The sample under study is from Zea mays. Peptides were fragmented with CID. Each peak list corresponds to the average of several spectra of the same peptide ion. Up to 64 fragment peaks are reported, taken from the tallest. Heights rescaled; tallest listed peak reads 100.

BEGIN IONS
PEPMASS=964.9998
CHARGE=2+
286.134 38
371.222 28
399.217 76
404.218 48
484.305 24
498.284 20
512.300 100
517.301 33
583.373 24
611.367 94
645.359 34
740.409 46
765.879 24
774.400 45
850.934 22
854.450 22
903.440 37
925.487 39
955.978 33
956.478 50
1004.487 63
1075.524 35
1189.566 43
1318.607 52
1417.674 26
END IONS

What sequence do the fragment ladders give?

The precursor sits at m/z 964.9998 with charge 2+, so the neutral mass is 1927.985 Da.

From a start of water plus a proton (19.018), the y ions read from the C-terminal end:
y 404.218: +385.200 = a gap (residues unknown)
y 517.301: +113.083 = L/I
y 645.359: +128.058 = Q
y 774.400: +129.041 = E
y 903.440: +129.040 = E
y 1004.487: +101.047 = T
y 1075.524: +71.037 = A
y 1189.566: +114.042 = N
y 1318.607: +129.041 = E
y 1417.674: +99.067 = V
Interval from the last y ion to the full peptide (MH+): 511.32 = a gap (residues unknown)

b fragments, read from the N-terminus, starting with one proton (1.007):
b 286.134: +285.127 = a gap, perhaps E + R
b 399.217: +113.083 = L/I
b 512.300: +113.083 = L/I
b 611.367: +99.067 = V
b 740.409: +129.042 = E
b 854.450: +114.041 = N
b 925.487: +71.037 = A

The steps fix [285.127]LLVENATEEQL[385.200], where a mass stands for residues that they leave open. Any L could be I.

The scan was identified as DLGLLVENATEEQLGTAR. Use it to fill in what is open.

DLG weighs 285.132, for the gap of 285.127.
GTAR weighs 385.207, for the gap of 385.200.
Its calculated mass is 1927.985 Da, and the precursor gives 1927.985.

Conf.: 99%
Annotated peaks: 404.22 y4, 517.30 y5, 645.36 y6, 774.40 y7, 903.44 y8, 1004.49 y9, 1075.52 y10, 1189.57 y11, 1318.61 y12, 1417.67 y13, 765.88 y14^2, 850.93 y16^2, 286.13 b3, 399.22 b4, 512.30 b5, 611.37 b6, 740.41 b7, 854.45 b8, 925.49 b9, 371.22 a4, 484.31 a5, 583.37 a6, 955.98 precursor-H2O^2, 956.48 precursor-NH3^2